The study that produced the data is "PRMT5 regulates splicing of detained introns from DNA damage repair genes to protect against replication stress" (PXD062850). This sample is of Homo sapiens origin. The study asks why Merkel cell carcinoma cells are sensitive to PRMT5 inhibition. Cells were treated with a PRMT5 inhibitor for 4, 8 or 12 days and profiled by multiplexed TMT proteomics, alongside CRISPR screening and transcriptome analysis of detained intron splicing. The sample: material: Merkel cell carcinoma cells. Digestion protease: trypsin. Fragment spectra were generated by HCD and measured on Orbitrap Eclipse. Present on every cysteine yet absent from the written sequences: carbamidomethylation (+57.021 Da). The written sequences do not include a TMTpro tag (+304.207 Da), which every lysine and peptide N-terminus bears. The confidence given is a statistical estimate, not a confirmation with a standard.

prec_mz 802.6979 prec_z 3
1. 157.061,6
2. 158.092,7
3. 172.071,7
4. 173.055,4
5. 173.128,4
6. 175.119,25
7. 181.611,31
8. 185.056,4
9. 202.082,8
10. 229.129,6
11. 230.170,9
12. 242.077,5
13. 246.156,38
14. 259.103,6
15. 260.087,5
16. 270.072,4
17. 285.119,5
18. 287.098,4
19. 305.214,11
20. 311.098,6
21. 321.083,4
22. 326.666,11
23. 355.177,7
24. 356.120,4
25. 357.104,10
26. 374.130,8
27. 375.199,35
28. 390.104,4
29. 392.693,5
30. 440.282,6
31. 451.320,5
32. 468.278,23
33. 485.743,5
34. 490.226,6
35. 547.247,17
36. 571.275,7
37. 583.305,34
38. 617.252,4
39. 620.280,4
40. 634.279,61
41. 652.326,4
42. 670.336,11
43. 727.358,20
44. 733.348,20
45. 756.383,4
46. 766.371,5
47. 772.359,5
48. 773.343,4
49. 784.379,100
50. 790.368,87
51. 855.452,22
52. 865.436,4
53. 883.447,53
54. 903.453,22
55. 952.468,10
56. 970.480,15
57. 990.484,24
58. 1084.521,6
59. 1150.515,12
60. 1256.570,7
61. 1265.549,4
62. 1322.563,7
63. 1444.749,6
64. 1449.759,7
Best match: YDSGGVSNGDCSLGVSGDEAR, very high
PTMs: only the fixed ones; Elemental formula: C90[13C]7H153N27[15N]2O40S; Theoretical neutral mass: 2405.0726 Da; Matched intensity: 84%; Bonds covered: 20 of 20; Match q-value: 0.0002; Protein match: Inactive phospholipase C-like protein 2 (PLCL2, Q9UPR0); Organism: Homo sapiens; Precursor neutral mass: 2405.072 Da
Assigned peaks:
y1	175.119
y2	246.156
y3	375.199
y4	490.226
y5	547.247
y6	634.279
y7	733.348
y8	790.368
y9	903.453
y10	990.484
y11	1150.515
y12	1265.549
y13	1322.563
b1	468.278
b2	583.305
b3	670.336
b4	727.358
b5	784.379
b6	883.447
b7	970.480
b8	1084.521
b10	1256.570
y1-NH3	158.092
y2-NH3	229.129
y6-NH3	617.252
y8-H2O	772.359
y8-NH3	773.343
b3-H2O	652.326
b5-H2O	766.371
b6-H2O	865.436
b7-H2O	952.468
a1	440.282
a5	756.383
a6	855.452
internal NG	172.071
internal GD	173.055
internal SN	202.082
internal DSG-H2O	242.077
internal SNG	259.103
internal DSG	260.087
internal NGD	287.098
internal SNGD	374.130
whole tag	305.214